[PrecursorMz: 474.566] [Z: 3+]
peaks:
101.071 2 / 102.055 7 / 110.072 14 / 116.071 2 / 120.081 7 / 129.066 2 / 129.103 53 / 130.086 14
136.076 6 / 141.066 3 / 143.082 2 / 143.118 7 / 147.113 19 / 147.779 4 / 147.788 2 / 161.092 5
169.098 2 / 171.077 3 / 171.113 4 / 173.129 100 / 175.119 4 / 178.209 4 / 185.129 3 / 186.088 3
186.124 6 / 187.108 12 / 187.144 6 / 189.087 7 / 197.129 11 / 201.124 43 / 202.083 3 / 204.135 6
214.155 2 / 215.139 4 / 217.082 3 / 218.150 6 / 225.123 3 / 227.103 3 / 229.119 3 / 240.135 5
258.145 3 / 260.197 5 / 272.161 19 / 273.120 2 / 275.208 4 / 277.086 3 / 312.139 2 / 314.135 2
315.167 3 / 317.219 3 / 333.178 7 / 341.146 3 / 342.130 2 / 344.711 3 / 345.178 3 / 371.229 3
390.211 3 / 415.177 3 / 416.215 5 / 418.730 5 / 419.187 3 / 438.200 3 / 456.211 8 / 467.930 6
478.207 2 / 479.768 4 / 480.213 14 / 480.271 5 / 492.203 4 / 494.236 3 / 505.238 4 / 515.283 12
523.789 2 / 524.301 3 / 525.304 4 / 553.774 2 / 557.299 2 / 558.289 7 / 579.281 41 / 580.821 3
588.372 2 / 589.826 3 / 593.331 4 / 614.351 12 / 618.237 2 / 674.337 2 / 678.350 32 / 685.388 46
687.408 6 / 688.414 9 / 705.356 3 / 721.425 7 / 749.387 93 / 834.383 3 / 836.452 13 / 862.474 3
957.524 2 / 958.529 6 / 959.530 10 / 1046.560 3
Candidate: [Acetyl]-KSLGSNN[Deamidated]SMN[Deamidated]VVK (more likely than not, 70%); alternatively [Acetyl]-KSLGSN[Deamidated]NSMN[Deamidated]VVK (less likely, 15%)
Neutral mass: 1420.676 Da
Assignments for the leading candidate: 129.103: y1-H2O | 130.086: y1-NH3 | 143.118: a1 | 147.113: y1 | 171.113: b1 | 173.129: y3++ | 240.135: b2-H2O | 258.145: b2 | 315.167: b6++ | 345.178: int(SLGS) | 371.229: b3 | 515.283: b5 | 678.350: y6

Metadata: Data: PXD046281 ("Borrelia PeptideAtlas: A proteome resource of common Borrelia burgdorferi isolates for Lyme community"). The biological material was derived from Borreliella burgdorferi. Conditions of this sample: run type: fraction series; strain: B31-5A4; extract: total proteome, high pH reversed-phase fractionation; fraction: fraction 13.